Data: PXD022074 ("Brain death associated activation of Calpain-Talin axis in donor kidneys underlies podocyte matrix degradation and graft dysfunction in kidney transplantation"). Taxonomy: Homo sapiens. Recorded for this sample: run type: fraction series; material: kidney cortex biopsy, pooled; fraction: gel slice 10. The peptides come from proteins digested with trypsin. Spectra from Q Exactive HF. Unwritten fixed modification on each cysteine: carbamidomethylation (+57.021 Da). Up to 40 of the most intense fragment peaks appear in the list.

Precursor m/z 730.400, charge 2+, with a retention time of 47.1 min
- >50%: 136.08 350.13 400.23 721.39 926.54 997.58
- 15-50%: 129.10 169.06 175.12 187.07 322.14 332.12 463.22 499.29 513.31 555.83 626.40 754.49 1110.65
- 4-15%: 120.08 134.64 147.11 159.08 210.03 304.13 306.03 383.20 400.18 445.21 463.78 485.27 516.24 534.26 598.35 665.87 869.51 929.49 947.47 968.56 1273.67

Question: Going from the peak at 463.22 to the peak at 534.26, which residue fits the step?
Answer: The peaks are 71.04 apart, matching alanine (A) with residue mass 71.04.

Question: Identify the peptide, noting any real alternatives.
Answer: (ac)-SGYLAGDKLLPQR
Confidence: 85%

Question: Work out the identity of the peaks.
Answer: 136.08 is immonium Y, 159.08 is a2, 169.06 is b2-H2O, 175.12 is y1, 187.07 is b2, 322.14 is a3, 332.12 is b3-H2O, 350.13 is b3, 383.20 is y3-NH3, 400.23 is y3, 445.21 is b4-H2O, 463.22 is b4, 463.78 is y8++, 499.29 is y9++, 513.31 is y4, 516.24 is b5-H2O, 534.26 is b5, 555.83 is y10++, 626.40 is y5, 665.87 is y12++, 721.39 is precursor-H2O++, 754.49 is y6, 869.51 is y7, 926.54 is y8, 929.49 is b9-H2O, 947.47 is b9, 997.58 is y9, 1110.65 is y10

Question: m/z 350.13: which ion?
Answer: The peak at m/z 350.13 comes from b3, that is, the first 3 residues (SGY), charge 1+.